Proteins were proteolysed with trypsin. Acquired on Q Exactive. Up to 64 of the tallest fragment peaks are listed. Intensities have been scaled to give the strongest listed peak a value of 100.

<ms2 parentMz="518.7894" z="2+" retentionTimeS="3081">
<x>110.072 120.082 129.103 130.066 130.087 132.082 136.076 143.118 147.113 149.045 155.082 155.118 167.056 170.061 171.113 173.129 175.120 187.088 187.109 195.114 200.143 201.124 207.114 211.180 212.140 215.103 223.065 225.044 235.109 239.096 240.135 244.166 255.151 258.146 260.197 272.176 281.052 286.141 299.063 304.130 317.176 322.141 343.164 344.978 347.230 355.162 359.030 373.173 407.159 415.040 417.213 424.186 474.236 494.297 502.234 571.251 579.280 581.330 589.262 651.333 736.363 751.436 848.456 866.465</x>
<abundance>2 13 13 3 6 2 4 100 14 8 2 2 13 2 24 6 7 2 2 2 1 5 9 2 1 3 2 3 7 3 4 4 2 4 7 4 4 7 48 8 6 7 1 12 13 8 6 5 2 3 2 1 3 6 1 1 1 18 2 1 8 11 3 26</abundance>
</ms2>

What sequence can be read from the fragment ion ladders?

The 2+ precursor at m/z 518.7894 corresponds to a neutral mass of 1035.564 Da.

y ladder as read from the C-terminus, with water plus a proton (19.018) as the base:
y1 147.113: +128.095 = K
y2 260.197: +113.084 = L/I
y3 347.230: +87.033 = S
y4 494.297: +147.067 = F
y5 581.330: +87.033 = S
y7 751.436: +170.106 = a gap that fits A + V, or G + L/I (order open)
y8 866.465: +115.029 = D
Taking the last y ion from MH+ leaves 170.11 = a gap that fits A + V, or G + L/I (order open)

b series, N-terminal residue first, counted from a proton (1.007):
b2 171.113: +170.106 = a gap that fits A + V, or G + L/I (order open)
b3 286.141: +115.028 = D
b4 343.164: +57.023 = G

Joining the ladders at b 343.164 and y 581.330: 113.08 = L/I

These steps get as far as [gap 170.106]DGLSFSLK, leaving the gaps open. L stands for leucine or isoleucine, which have the same mass.

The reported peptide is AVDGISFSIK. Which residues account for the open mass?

The gap of 170.106 is AV, calculated 170.106.
The peptide's calculated mass is 1035.560 Da.

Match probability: 0.99
Assigned peaks: immonium F = 120.082; y1-H2O = 129.103; y1-NH3 = 130.087; a2 = 143.118; y1 = 147.113; b2 = 171.113; int(IS-CO) = 173.129; int(VD-CO) = 187.109; int(IS) = 201.124; int(SF-CO) = 207.114; int(VD) = 215.103; int(SF) = 235.109; a3 = 258.146; y2 = 260.197; b3 = 286.141; int(SFS-H2O) = 304.130; int(SFS) = 322.141; b4 = 343.164; y3 = 347.230; int(DGIS) = 373.173; y4 = 494.297; y5 = 581.330; y7 = 751.436; y8-H2O = 848.456; y8 = 866.465